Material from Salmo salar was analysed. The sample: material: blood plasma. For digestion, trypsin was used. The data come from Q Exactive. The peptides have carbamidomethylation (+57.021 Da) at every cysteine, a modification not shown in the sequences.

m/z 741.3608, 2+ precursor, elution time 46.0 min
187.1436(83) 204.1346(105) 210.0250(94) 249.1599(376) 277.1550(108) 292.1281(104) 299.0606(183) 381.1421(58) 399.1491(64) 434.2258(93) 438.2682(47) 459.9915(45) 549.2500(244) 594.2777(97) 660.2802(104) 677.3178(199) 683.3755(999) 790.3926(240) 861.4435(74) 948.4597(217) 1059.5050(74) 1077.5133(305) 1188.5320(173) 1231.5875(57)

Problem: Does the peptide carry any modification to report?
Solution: None.

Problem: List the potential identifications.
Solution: LYQESALQDTEGK [almost certain, 99%]

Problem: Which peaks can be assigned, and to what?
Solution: a2 249.1599; y10 1077.5133; y5 549.2500; y7 790.3926; y9 948.4597; y6 677.3178; y11-17 1188.5320; b2 277.1550; y2 204.1346; y6-17 660.2802; int(YQ) 292.1281; y11-18^2 594.2777; y4 434.2258; y10-18 1059.5050; y8 861.4435

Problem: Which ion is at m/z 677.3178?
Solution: The ion y6 gives the peak at m/z 677.3178; it corresponds to the last 6 residues (QDTEGK), charge 1+.